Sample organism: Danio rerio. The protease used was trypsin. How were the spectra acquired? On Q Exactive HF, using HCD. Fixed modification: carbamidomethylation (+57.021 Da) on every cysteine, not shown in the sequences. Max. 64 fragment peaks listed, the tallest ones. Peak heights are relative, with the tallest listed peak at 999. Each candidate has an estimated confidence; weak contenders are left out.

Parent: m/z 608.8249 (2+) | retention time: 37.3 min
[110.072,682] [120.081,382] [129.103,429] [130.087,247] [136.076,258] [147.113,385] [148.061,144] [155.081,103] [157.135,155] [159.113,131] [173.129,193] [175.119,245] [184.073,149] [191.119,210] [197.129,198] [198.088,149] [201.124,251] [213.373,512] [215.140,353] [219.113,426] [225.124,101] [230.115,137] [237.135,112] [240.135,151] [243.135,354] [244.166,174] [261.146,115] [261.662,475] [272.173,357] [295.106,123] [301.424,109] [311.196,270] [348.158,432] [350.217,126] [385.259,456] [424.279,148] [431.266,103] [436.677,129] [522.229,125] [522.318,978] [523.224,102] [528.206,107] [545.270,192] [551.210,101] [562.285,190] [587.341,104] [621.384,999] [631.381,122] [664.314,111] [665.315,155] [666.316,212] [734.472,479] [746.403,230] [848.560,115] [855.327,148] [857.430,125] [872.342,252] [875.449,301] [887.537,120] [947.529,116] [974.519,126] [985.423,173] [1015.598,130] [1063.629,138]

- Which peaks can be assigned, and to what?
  {"147.113": "y1+", "431.266": "y4+", "631.381": "y6+", "746.403": "y7+", "875.449": "y8+", "974.519": "y9+", "243.135": "b2+", "857.430": "b8+", "129.103": "y1-H2O+", "130.087": "y1-NH3+", "225.124": "b2-H2O+", "215.140": "a2+"}

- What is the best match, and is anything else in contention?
  ELVEDSIANVK (99%)

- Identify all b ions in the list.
  b2 and b8.

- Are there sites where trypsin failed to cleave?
  Zero.

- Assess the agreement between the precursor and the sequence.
  By calculation the m/z is 608.8246, which means an error of +0.5 ppm.